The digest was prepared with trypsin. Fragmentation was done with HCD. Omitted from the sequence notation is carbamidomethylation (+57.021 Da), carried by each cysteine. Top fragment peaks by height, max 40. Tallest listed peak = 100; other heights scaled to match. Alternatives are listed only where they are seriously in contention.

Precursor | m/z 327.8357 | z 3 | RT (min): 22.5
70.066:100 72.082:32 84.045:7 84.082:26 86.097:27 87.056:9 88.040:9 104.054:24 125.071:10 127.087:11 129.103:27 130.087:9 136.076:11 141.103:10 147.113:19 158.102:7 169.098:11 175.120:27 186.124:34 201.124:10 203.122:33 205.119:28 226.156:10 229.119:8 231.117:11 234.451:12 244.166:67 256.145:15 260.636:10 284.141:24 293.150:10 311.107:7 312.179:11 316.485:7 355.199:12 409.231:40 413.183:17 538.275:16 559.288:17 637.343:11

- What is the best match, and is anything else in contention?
  NVMVEPHR, 0.99

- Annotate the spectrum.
  70.066 -> imm. P, 72.082 -> imm. V, 84.045 -> imm. E-H2O, 87.056 -> a1+, 104.054 -> imm. M, 175.120 -> y1+, 186.124 -> a2+, 201.124 -> int. VE-CO, 203.122 -> int. VM-CO, 205.119 -> y3++, 229.119 -> int. VE, 231.117 -> int. VM, 260.636 -> y4-H2O++, 312.179 -> y2+, 409.231 -> y3+, 538.275 -> y4+, 637.343 -> y5+

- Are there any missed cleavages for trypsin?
  No missed sites.